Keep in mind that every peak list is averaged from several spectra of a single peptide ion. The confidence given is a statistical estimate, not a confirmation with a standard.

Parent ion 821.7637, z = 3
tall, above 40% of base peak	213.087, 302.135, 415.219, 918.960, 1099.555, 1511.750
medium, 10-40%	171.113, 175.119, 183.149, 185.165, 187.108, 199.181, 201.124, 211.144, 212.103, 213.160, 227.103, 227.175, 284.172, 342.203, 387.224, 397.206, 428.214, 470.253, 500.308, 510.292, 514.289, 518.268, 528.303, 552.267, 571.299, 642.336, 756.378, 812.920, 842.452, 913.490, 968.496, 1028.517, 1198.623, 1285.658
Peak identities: 171.113 internal VA, 183.149 internal LP-CO, 185.165 internal LV-CO, 187.108 b(2), 199.181 internal IL-CO, 201.124 internal TV, 211.144 internal LP, 213.087 internal PD, 213.160 internal LV, 227.103 internal PE, 227.175 internal IL, 284.172 y(2), 302.135 b(3), 342.203 internal DIL, 387.224 a(4), 397.206 b(4)-H2O, 415.219 b(4), 470.253 y(3), 500.308 a(5), 510.292 b(5)-H2O, 528.303 b(5), 552.267 internal PDLPE, 571.299 y(4), 642.336 y(5), 756.378 y(14)^2+, 812.920 y(15)^2+, 842.452 y(7), 913.490 y(8), 918.960 y(17)^2+, 968.496 y(18)^2+, 1028.517 y(9), 1099.555 y(10), 1198.623 y(11), 1285.658 y(12), 1511.750 y(14)
Putative peptide: SVDILVPDLPESVADATVATWHK (prob. 99%)
Share of listed intensity explained: 93% | Protein's organism: Escherichia coli | Residues whose order the peaks leave open: S1-V2, P7-D8, P10-E11, T17-V18, H22-K23

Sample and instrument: The origin of the sample is Escherichia coli. MS/MS fragmentation: HCD.